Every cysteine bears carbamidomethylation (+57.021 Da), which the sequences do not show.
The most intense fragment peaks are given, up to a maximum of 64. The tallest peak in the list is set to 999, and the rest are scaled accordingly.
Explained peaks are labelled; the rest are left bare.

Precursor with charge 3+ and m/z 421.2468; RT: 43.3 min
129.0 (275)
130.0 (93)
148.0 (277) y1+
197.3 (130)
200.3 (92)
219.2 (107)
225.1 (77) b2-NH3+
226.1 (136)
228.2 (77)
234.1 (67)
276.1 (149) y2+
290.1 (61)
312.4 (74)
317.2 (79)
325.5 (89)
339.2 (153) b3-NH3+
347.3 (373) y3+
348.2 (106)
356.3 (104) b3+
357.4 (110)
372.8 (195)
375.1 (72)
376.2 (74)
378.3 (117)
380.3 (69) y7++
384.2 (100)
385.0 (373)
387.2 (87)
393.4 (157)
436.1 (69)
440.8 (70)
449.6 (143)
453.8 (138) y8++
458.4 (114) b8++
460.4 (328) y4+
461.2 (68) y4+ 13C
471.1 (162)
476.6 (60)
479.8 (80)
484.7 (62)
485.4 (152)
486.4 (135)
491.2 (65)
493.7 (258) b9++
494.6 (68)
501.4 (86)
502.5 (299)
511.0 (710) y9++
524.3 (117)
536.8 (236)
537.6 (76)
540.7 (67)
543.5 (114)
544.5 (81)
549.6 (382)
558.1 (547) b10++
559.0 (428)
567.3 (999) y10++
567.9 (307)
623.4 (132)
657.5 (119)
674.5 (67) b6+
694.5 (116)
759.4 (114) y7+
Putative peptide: KINFGNKLAKE
Match confidence: confident
Calculated mass: 1260.7190 Da | Mass error: -0.4 ppm | Cleavages seen: 9 of 10 | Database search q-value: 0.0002 | Source protein: Intracellular protein transport protein uso1 (uso1, Q09857) | Residues: 898-908 | Organism: Schizosaccharomyces pombe

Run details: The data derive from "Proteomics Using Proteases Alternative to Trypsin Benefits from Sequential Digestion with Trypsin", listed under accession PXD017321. Species: Schizosaccharomyces pombe OY26. Sample conditions: strain: oy26; material: whole cell lysate; extract: in-gel digest with GluC. Proteolytic enzyme: Glu-C. Instrument and fragmentation method: LTQ Orbitrap Elite, CID. Low-resolution MS/MS; allow 0.5 m/z on fragment masses.